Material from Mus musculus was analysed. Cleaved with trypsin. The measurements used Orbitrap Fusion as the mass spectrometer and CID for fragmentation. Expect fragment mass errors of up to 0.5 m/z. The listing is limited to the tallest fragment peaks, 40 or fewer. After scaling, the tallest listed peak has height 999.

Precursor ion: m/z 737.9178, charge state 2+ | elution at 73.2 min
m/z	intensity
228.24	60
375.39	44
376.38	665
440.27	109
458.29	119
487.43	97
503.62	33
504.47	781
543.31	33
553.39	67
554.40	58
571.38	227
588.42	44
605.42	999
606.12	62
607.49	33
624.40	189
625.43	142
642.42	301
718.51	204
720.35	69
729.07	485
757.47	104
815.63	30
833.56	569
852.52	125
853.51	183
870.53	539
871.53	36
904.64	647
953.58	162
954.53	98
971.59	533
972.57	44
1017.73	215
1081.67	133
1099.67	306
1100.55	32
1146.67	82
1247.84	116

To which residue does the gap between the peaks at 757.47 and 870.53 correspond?
The gap is 113.06, which matches leucine or isoleucine (L/I), residue mass 113.08.

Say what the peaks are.
376.38 [y1 +K[TMT6plex]], 504.47 [y2 +Q], 605.42 [y3 +T], 718.51 [y4 +L], 833.56 [y5 +D], 904.64 [y6 +A], 1017.73 [y7 +I], 1146.67 [y8 +E], 1247.84 [y9 +T], 228.24 [b2 +NI], 458.29 [b4 +TE], 571.38 [b5 +I], 642.42 [b6 +A], 757.47 [b7 +D], 870.53 [b8 +L], 971.59 [b9 +T], 1099.67 [b10 +Q], 487.43 [y2-NH3], 588.42 [y3-NH3], 815.63 [y5-H2O], 440.27 [b4-H2O], 553.39 [b5-H2O], 852.52 [b8-H2O], 853.51 [b8-NH3], 953.58 [b9-H2O], 1081.67 [b10-H2O], 543.31 [a5], 624.40 [b6-H2O or y9 2+], 729.07 [precursor-H2O 2+], 871.53 [b8 isotope], 972.57 [b9 isotope], 1100.55 [b10 isotope]

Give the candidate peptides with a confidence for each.
NITEIADLTQK[TMT6plex] (confident, 99%)